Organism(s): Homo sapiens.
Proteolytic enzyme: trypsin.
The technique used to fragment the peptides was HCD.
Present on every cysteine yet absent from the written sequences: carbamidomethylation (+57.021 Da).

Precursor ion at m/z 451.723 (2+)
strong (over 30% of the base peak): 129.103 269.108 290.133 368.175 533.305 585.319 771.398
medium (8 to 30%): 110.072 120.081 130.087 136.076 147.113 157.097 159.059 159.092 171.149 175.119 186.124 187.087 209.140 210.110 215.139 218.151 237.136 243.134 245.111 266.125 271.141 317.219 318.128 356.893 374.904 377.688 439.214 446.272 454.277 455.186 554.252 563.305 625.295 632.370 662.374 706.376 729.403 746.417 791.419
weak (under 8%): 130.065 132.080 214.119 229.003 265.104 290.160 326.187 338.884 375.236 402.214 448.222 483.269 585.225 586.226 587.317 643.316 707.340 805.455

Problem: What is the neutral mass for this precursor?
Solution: 901.431 Da, which is the difference m/z − 1.00728 multiplied by 2.

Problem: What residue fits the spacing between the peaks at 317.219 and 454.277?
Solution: The spacing comes out at 137.058. That corresponds to histidine (H), residue mass 137.059.

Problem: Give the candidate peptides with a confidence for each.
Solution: MWMHVAK 99%

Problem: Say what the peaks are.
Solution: 147.113 is y1 +K; 218.151 is y2 +A; 317.219 is y3 +V; 454.277 is y4 +H; 585.319 is y5 +M; 771.398 is y6 +W; 318.128 is b2 +MW; 586.226 is b4 +MH; 129.103 is y1-H2O; 130.087 is y1-NH3; 377.688 is y6-NH3++; 290.133 is a2; 368.175 is internal MHV; 439.214 is internal MHVA; 455.186 is internal WMH; 554.252 is internal WMHV; 110.072 is immonium H; 159.092 is immonium W

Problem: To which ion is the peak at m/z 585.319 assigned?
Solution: Peak at m/z 585.319, assigned y5: the last 5 residues (MHVAK), charge 1+.

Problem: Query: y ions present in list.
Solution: y1, y2, y3, y4, y5 and y6.

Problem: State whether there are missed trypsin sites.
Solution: There are none.